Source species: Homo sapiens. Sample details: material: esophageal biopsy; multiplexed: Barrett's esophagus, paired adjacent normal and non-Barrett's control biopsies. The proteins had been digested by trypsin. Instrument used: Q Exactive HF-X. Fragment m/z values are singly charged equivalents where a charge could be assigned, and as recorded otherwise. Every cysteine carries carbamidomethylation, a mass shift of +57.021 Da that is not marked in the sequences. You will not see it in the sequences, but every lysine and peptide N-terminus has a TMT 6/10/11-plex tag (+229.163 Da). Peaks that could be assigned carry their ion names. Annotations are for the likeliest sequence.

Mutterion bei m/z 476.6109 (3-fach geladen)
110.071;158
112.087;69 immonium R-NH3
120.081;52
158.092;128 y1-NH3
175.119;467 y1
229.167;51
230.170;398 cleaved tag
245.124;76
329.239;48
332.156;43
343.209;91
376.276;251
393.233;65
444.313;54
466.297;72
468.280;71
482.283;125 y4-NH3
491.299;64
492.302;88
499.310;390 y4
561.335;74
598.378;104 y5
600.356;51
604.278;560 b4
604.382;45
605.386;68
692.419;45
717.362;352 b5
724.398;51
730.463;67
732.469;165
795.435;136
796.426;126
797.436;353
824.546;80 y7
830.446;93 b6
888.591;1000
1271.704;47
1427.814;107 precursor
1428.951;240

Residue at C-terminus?
R (arginine).

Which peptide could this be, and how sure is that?
SDGDLIVPARR (confidence 0.99)

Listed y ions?
y1, y4, y5 and y7.

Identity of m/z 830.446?
You are looking at b6 at m/z 830.446, which corresponds to the first 6 residues (SDGDLI), charge 1+.

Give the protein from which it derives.
Methylmalonic aciduria type A protein, mitochondrial (MMAA, Q8IVH4), residues 291 to 301.

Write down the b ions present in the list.
b4, b5 and b6.